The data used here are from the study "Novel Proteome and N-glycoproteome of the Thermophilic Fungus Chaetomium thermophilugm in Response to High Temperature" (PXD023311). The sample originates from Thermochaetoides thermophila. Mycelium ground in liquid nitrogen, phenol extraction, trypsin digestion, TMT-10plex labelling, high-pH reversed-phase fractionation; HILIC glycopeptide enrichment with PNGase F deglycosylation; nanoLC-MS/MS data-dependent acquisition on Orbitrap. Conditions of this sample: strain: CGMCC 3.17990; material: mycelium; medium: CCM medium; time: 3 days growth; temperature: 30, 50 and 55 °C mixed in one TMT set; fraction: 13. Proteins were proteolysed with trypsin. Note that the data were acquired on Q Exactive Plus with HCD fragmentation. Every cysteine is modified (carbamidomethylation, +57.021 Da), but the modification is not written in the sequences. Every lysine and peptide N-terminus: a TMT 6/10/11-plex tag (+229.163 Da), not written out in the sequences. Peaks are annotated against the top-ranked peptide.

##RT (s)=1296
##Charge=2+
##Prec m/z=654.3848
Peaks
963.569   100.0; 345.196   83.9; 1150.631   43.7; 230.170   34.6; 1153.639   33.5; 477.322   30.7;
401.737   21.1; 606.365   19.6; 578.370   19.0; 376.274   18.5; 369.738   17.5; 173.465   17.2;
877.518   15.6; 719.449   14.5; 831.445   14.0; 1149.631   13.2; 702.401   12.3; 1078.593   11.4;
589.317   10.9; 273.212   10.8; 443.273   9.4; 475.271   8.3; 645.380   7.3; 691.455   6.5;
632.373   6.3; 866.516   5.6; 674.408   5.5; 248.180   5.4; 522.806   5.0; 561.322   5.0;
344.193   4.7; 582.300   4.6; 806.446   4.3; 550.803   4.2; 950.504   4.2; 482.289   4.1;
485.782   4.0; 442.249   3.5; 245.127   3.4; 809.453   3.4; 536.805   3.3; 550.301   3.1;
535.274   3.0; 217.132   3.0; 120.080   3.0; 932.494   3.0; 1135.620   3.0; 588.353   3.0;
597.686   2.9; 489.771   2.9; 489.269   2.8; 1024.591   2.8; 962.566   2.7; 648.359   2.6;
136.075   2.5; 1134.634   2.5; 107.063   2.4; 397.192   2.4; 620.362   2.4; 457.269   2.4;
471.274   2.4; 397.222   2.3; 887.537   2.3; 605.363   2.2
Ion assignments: 376.274 (y1 +K), 477.322 (y2 +T), 606.365 (y3 +E), 719.449 (y4 +I), 866.516 (y5 +F), 963.569 (y6 +P), 482.289 (y6^2), 345.196 (b1 +D), 442.249 (b2 +P), 589.317 (b3 +F), 702.401 (b4 +I), 831.445 (b5 +E), 932.494 (b6 +T), 588.353 (y3-H2O), 561.322 (a3), 674.408 (a4), 645.380 (p-H2O^2), 217.132 (int. PF-CO), 245.127 (int. PF), 120.080 (imm. F), 230.170 (cleaved tag)
Putative IDs:
1. DPFIETK | secure, 99%
Mods: only the fixed ones | Monoisotopic mass: 1306.7538 Da | Error: +0.9 ppm | Share of listed intensity explained: 54% | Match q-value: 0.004 | Organism: Chaetomium thermophilum | Precursor neutral mass: 1306.755 Da | Termini: one end was not made by the enzyme | Order not fixed by the main ion series: none